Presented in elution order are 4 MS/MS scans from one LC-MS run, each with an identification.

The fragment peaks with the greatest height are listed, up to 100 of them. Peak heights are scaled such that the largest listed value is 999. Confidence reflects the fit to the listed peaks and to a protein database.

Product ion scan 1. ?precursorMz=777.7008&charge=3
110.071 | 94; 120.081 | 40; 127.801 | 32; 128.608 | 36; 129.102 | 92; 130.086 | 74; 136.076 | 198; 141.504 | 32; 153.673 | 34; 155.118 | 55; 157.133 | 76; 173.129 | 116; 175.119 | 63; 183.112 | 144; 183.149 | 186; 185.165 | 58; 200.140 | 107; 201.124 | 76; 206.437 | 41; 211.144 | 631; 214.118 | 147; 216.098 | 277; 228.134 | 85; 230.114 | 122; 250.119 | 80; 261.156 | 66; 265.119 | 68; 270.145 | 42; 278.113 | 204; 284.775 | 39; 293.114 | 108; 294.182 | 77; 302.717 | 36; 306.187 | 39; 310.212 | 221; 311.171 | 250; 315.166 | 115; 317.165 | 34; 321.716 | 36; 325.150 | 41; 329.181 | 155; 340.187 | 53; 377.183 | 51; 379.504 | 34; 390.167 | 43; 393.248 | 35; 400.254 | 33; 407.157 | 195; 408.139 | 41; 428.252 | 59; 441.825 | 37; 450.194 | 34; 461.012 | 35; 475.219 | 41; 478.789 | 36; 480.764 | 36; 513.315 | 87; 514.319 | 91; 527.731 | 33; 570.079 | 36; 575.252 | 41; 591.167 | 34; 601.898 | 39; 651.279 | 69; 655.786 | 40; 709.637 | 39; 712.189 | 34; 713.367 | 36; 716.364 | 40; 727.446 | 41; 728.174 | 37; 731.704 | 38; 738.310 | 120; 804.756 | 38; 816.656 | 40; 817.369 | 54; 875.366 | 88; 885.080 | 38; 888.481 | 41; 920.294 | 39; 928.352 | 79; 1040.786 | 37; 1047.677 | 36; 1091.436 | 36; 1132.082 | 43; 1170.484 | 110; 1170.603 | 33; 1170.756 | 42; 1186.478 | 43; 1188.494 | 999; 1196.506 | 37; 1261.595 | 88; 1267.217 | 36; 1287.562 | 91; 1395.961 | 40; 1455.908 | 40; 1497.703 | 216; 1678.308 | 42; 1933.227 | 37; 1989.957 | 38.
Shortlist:
- ISQVNYEPLVPSEHSC(+57.02)TEGGK | 99%
Intensity explained: 45%
Protein's organism: Homo sapiens
Neutral mass: 2330.081 Da
Peak identities: 261.156 y3, 651.279 y6, 738.310 y7, 875.366 y8, 1091.436 y10, 1188.494 y11, 1287.562 y12, 1497.703 y14, 201.124 b2, 329.181 b3, 428.252 b4, 129.102 y1-H2O, 130.086 y1-NH3, 1170.484 y11-H2O, 183.112 b2-H2O, 311.171 b3-H2O, 817.369 b7-NH3, 173.129 a2, 400.254 a4, 310.212 int. PLV, 315.166 int. SQV, 340.187 int. EPL, 377.183 int. VNY, 390.167 int. YEP, 407.157 int. NYE, 110.071 imm. H, 136.076 imm. Y

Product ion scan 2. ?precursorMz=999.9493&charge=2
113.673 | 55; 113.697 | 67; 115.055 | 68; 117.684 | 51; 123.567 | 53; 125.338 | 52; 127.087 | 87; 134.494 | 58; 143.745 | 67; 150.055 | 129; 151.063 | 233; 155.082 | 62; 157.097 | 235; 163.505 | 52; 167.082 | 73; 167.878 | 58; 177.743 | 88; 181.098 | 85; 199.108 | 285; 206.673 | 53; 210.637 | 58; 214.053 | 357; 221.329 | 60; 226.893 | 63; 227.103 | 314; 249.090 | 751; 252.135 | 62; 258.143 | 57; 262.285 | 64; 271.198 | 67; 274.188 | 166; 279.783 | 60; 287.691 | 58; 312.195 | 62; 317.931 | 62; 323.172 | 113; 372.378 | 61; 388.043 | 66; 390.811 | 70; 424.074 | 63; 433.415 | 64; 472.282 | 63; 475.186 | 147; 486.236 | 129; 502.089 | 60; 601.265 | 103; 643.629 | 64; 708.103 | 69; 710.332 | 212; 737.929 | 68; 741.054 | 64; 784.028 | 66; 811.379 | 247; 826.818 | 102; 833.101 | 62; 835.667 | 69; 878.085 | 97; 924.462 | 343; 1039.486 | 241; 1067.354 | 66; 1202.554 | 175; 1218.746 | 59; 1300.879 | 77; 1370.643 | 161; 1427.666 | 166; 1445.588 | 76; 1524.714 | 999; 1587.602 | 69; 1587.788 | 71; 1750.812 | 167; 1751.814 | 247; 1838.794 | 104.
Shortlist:
- TM(+15.99)PEPGPAYDLTFC(+57.02)EVR | 99%
Intensity explained: 56%
Protein's organism: Homo sapiens
Neutral mass: 1997.884 Da
Peak identities: 274.188 y2, 710.332 y5, 811.379 y6, 924.462 y7, 1039.486 y8, 1202.554 y9, 1370.643 y11, 1427.666 y12, 1524.714 y13, 1750.812 y15, 249.090 b2, 475.186 b4, 127.087 int. PG-CO, 155.082 int. PG, 199.108 int. PE-CO, 227.103 int. PE, 252.135 int. PGP, 323.172 int. PGPA, 486.236 int. PGPAY, 601.265 int. PGPAYD, 1751.814 y15 isotope

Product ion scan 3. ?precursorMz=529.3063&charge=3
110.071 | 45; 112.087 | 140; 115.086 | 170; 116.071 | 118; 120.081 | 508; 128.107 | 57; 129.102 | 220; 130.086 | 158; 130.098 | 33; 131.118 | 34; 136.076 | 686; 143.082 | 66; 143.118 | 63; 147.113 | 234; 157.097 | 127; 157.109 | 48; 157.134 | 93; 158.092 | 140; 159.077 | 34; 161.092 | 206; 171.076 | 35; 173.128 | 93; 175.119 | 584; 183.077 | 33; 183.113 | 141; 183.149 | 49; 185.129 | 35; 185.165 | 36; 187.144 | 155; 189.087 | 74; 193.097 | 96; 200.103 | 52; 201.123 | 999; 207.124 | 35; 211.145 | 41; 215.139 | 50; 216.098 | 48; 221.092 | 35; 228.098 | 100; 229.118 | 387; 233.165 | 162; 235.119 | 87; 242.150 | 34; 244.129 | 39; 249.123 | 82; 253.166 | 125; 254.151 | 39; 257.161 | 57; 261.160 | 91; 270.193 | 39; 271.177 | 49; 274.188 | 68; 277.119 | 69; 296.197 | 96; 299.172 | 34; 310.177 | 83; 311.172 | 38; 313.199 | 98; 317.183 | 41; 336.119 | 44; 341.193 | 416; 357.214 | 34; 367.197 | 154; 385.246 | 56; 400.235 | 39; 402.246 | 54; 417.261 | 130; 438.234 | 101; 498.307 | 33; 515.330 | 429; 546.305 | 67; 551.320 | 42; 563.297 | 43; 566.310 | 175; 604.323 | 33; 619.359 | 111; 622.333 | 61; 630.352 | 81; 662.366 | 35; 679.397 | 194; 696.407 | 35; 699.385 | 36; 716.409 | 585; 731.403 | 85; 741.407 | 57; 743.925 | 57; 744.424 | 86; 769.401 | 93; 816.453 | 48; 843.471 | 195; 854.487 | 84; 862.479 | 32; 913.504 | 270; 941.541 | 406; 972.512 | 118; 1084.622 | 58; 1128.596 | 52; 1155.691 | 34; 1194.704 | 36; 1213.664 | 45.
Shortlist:
- VEFLRPLTDLQVR | 99%
Intensity explained: 37%
Protein's organism: Homo sapiens
Neutral mass: 1584.897 Da
Peak identities: 175.119 y1, 274.188 y2, 402.246 y3, 515.330 y4, 630.352 y5, 731.403 y6, 941.541 y8, 679.397 y11^2, 743.925 y12^2, 229.118 b2, 157.109 y1-H2O, 158.092 y1-NH3, 257.161 y2-NH3, 498.307 y4-NH3, 201.123 a2, 417.261 int. FLR, 546.305 int. EFLR, 112.087 imm. R-NH3, 120.081 imm. F, 744.424 y12^2 isotope

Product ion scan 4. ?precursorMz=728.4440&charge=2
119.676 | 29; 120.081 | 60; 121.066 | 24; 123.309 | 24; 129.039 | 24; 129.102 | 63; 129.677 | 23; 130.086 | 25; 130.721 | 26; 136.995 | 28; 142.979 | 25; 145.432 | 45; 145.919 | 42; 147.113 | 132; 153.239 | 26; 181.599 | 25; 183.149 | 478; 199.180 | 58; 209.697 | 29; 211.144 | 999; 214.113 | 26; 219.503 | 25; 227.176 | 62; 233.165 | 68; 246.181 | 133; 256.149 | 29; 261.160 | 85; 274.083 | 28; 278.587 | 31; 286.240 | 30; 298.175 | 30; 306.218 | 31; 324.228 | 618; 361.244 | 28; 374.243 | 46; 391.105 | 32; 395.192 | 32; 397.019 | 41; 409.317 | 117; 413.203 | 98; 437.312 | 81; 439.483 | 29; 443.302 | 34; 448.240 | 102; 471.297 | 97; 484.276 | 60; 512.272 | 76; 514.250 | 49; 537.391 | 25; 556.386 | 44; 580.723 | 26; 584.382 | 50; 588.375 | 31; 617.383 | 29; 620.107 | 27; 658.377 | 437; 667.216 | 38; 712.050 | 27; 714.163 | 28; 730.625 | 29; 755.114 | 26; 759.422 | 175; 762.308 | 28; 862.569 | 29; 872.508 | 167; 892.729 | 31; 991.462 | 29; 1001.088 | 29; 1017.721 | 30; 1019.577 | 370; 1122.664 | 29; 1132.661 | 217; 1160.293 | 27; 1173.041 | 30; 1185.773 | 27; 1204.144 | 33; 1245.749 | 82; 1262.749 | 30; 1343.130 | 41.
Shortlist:
- LPLIFITPLSDVK | 99%
Intensity explained: 77%
Protein's organism: Homo sapiens
Neutral mass: 1454.873 Da
Peak identities: 147.113 y1, 246.181 y2, 448.240 y4, 658.377 y6, 759.422 y7, 872.508 y8, 1019.577 y9, 1132.661 y10, 1245.749 y11, 211.144 b2, 324.228 b3, 437.312 b4, 584.382 b5, 129.102 y1-H2O, 130.086 y1-NH3, 306.218 b3-H2O, 183.149 a2, 409.317 a4, 556.386 a5, 199.180 int. LI-CO, 227.176 int. LI, 233.165 int. IF-CO, 261.160 int. IF, 298.175 int. PLS, 374.243 int. LIF, 413.203 int. PLSD, 471.297 int. PLIF, 512.272 int. PLSDV, 120.081 imm. F

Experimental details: The specimen is from Homo sapiens. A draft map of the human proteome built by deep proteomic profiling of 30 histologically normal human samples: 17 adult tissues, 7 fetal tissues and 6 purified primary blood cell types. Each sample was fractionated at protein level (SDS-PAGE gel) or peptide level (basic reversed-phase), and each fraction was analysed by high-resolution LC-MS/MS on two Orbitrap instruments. Recorded for this sample: clinical group: histologically normal; time: adult; material: heart; extract: basic reversed-phase peptide fractionation; method: basic reversed-phase fractionation, LTQ Orbitrap Elite; fraction: 07. Precursors were fragmented using HCD.